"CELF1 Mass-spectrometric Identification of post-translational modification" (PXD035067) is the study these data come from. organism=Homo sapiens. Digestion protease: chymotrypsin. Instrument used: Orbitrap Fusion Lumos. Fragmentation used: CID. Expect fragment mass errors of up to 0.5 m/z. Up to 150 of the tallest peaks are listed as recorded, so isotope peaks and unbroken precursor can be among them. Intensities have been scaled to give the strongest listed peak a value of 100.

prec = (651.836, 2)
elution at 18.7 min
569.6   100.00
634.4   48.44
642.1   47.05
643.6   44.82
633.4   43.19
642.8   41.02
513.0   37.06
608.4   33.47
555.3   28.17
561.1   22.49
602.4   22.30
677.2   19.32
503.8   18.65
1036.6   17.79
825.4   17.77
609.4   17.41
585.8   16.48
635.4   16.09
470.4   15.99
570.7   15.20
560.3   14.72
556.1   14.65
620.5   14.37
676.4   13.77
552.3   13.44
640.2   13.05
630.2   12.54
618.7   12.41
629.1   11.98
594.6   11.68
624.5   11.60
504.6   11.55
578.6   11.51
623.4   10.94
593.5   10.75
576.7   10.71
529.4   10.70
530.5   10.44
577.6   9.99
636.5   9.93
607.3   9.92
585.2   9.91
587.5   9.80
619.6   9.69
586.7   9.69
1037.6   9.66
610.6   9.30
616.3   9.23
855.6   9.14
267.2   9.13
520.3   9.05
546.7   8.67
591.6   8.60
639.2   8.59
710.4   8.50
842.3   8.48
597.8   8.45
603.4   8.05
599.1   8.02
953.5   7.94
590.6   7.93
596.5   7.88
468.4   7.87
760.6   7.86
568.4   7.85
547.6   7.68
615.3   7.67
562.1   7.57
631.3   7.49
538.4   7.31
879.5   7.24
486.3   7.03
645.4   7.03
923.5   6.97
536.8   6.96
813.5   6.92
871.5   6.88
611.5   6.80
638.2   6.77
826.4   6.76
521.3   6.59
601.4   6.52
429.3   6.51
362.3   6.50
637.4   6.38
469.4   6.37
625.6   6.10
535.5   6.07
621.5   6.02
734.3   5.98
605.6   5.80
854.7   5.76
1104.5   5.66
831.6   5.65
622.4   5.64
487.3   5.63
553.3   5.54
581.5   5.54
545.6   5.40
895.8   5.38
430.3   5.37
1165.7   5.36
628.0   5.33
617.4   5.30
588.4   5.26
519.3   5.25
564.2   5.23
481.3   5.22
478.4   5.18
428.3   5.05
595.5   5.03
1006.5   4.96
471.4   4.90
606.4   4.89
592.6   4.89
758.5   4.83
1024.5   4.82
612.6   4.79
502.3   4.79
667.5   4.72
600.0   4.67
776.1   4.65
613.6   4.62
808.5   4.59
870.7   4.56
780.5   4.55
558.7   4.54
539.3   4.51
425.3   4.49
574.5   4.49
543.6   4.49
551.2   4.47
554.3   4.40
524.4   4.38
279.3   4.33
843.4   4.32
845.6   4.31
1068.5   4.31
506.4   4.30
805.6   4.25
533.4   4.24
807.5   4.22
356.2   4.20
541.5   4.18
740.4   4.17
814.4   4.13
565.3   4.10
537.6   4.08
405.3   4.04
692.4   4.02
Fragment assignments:
279.3: y_2 +LF
478.4: y_4 +KA
593.5: y_5 +D
923.5: y_8 +TQT
1036.6: y_9 +L
1165.7: y_10 +E
267.2: b_2 +HE
481.3: b_4 +LT
710.4: b_6 +QT
825.4: b_7 +D
953.5: b_8 +K
1024.5: b_9 +A
513.0: b_9^2
569.6: b_10^2 +L
676.4: y_6-18
362.3: b_3-18
692.4: b_6-18
807.5: b_7-18
808.5: b_7-17
1006.5: b_9-18
642.8: precursor-18^2
826.4: b_7 isotope
1037.6: y_9 isotope
Interpretation: HELTQTDKALF
Assignment confidence: 0.99
Molecular formula: C58H91N15O19 | Matched intensity: 22% | Source protein: C-1-tetrahydrofolate synthase, cytoplasmic (MTHFD1, P11586) | Measured neutral mass: 1301.657 Da | Order not shown by the fragments: Q5-T6